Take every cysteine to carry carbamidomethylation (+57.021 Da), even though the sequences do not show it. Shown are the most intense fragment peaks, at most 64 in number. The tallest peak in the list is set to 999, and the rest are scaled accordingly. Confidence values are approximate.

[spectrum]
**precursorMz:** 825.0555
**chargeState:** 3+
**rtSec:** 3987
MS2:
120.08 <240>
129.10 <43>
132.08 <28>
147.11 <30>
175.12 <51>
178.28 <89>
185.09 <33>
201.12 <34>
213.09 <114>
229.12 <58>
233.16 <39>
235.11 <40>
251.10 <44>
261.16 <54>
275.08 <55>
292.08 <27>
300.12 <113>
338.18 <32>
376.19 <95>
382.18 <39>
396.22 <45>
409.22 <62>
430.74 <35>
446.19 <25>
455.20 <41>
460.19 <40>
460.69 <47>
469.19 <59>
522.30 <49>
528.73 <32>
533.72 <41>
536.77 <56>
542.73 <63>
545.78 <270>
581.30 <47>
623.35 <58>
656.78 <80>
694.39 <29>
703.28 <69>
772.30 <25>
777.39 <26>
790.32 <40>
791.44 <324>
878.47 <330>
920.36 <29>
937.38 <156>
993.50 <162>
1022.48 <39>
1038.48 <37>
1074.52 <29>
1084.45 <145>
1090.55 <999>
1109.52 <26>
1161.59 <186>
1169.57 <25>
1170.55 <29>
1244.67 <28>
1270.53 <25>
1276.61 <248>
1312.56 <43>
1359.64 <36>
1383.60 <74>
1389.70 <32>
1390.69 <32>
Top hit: NCDKGQSFFIDAPDSPATLAYR (confidence 99%)
Monoisotopic mass: 2472.1380 Da | Precursor mass error: +2.7 ppm | Cleavages seen: 17 of 21 | Source protein: Cytosolic Fe-S cluster assembly factor NUBP1 (NUBP1, P53384) | Species: Homo sapiens | Measured neutral mass: 2472.145 Da
Labelled peaks:
ion	m/z
y1	175.12
y2	338.18
y3	409.22
y4	522.30
y5	623.35
y6	694.39
y7	791.44
y7 2+	396.22
y8	878.47
y9	993.50
y10	1090.55
y10 2+	545.78
y11	1161.59
y11 2+	581.30
y12	1276.61
y13	1389.70
b2	275.08
b6	703.28
b7	790.32
b8	937.38
b8 2+	469.19
b9	1084.45
b9 2+	542.73
b11	1312.56
b11 2+	656.78
b12	1383.60
y8-H2O 2+	430.74
y10-H2O 2+	536.77
b7-H2O	772.30
b8-NH3	920.36
b8-H2O 2+	460.19
b8-NH3 2+	460.69
b9-H2O 2+	533.72
int SP	185.09
int ID-CO	201.12
int PD	213.09
int ID	229.12
int FI-CO	233.16
int SF	235.11
int FI	261.16
int PDS	300.12
int FID	376.19
int SFF	382.18
immonium F	120.08
y13 M+1	1390.69

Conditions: Organism: Homo sapiens. The sample: strain: U2OS; material: cells; genotype: overexpression of TMEM55B-GFP; extract: GFP immunoprecipitation, gel bands. Proteins were proteolysed with trypsin. MS2 spectra: HCD, acquired on Orbitrap Fusion Lumos.